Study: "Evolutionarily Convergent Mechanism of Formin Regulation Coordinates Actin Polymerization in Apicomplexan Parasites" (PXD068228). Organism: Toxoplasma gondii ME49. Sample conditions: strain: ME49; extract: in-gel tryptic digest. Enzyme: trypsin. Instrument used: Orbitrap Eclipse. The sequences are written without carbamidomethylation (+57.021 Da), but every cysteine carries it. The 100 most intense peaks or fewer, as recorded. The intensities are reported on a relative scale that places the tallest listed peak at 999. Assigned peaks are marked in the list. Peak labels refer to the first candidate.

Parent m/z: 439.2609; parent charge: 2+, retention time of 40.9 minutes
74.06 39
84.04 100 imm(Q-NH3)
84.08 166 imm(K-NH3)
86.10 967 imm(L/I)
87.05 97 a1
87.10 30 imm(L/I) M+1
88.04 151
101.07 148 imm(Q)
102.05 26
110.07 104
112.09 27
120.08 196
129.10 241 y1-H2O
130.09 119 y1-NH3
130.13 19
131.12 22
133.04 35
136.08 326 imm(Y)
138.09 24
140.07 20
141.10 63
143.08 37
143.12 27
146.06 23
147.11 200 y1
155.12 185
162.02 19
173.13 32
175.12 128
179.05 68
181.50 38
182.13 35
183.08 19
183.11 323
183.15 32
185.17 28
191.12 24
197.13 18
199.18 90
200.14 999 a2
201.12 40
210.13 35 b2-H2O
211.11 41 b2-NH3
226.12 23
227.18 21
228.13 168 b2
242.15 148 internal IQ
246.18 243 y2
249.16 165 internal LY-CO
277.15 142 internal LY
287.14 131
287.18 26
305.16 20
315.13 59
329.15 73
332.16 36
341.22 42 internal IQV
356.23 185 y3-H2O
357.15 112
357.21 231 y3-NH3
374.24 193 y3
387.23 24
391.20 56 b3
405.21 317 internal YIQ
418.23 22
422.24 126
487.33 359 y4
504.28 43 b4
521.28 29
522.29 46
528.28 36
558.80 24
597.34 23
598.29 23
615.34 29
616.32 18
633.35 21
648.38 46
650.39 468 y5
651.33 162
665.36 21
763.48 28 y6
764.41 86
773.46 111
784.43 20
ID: NLYIQVK, high, 99%
Mods: none | Molecular formula: C41H68N10O11 | Calculated monoisotopic mass: 876.5069 Da | Share of listed intensity explained: 66% | Cleavages seen: 6 of 6 | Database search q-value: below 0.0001 | Protein match: RNA helicase (TGME49_221660, S8GJH3) | Position in protein: 935-941 | Species: Toxoplasma gondii | Neutral mass: 876.507 Da | Order taken from the database: none